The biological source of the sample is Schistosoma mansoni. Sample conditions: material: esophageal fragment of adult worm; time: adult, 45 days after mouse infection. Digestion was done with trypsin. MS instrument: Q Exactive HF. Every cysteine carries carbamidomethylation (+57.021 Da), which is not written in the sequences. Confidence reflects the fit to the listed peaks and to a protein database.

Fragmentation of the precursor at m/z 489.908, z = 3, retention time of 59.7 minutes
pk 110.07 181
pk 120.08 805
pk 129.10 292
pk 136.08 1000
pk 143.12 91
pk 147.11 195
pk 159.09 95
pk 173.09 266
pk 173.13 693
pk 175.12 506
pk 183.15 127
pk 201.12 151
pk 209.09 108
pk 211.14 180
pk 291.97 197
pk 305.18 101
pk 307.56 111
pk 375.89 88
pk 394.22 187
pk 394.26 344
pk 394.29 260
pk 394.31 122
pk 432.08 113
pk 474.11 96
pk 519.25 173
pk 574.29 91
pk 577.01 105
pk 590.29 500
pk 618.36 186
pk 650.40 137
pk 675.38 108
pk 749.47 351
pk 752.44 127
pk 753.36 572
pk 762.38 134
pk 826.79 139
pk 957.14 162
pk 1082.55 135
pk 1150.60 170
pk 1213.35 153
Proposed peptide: FEDPLIYAETNR - 90%
Modifications: none; Chemical formula: C66H98N16O22; Calculated monoisotopic mass: 1466.7042 Da; Bonds covered: 4 of 11; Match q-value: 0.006; From protein: Translation initiation factor eIF2B subunit gamma (A0A3Q0KV47); Taxon: Schistosoma mansoni; Precursor neutral mass: 1466.702 Da; Residues whose order the peaks leave open: F1-I6, E9-N11
Ions assigned:
120.08 → imm(F)
136.08 → imm(Y)
175.12 → y1
519.25 → y4
590.29 → y5
753.36 → y6